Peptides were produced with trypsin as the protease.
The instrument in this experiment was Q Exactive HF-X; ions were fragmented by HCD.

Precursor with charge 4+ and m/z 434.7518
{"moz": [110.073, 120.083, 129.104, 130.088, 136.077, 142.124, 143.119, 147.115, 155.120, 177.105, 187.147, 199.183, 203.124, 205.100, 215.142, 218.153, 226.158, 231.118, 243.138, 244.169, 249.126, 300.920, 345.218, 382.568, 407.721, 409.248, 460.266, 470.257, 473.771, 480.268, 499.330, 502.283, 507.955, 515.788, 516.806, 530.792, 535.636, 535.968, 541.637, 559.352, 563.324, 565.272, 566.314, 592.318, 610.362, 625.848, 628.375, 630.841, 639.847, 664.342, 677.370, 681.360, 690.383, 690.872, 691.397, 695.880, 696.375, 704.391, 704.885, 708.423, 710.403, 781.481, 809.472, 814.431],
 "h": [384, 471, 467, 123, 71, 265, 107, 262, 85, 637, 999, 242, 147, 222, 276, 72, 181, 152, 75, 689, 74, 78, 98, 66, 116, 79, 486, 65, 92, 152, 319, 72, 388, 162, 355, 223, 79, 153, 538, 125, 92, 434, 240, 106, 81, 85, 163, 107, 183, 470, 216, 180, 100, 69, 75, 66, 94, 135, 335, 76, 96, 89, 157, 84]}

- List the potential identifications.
    ITINRPQVHNAFTPK | confident, 99%

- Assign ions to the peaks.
  147.115 y1; 244.169 y2; 345.218 y3; 563.324 y5; 677.370 y6; 814.431 y7; 407.721 y7++; 704.885 y12++; 470.257 y12+++; 507.955 y13+++; 541.637 y14+++; 215.142 b2; 129.104 y1-H2O; 130.088 y1-NH3; 226.158 y2-H2O; 695.880 y12-H2O++; 696.375 y12-NH3++; 187.147 a2; 110.073 imm(H); 120.083 imm(F)

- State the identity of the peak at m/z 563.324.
  Peak at m/z 563.324, assigned y5: the last 5 residues (AFTPK), charge 1+.

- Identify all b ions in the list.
  b2.

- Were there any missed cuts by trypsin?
  None were missed.